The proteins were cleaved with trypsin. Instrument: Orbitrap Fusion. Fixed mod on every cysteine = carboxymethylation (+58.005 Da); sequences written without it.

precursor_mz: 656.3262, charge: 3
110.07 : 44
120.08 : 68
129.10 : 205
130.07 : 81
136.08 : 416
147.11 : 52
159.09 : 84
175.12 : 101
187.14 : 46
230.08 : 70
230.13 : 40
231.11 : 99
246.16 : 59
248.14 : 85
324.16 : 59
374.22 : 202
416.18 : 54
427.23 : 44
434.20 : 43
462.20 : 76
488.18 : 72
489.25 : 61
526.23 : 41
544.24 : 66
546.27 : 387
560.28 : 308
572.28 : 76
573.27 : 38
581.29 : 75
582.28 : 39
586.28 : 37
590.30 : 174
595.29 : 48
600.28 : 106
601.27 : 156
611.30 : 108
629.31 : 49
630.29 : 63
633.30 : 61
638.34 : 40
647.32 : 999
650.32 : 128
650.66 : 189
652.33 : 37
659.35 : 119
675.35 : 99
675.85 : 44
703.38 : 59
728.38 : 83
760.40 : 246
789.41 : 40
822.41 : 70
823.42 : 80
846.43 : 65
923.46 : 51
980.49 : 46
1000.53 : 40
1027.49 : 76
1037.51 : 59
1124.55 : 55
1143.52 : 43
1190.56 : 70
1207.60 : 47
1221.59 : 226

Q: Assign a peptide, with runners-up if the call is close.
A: QFDNLKPSGGYITGDQAR
ID confidence: 0.99
Next best: none in contention

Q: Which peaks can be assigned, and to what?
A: 120.08 imm(F), 136.08 imm(Y), 175.12 y1+, 230.08 int DN, 246.16 y2+, 248.14 a2+, 324.16 y6++, 374.22 y3+, 462.20 int PSGGY, 488.18 b4-NH3+, 489.25 y4+, 546.27 y5+, 595.29 b11-H2O++, 600.28 b5-H2O+, 601.27 b5-NH3+, 611.30 y12++, 629.31 y6-H2O+, 630.29 y6-NH3+, 647.32 y6+, 650.32 prec-H2O+++, 650.66 prec-NH3+++, 652.33 b12-NH3++, 675.35 y13++, 728.38 b6-H2O+, 760.40 y7+, 846.43 y16++, 923.46 y8+, 980.49 y9+, 1027.49 b10-NH3+, 1037.51 y10+, 1124.55 y11+, 1190.56 b11-NH3+, 1207.60 b11+, 1221.59 y12+

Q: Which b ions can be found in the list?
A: b11.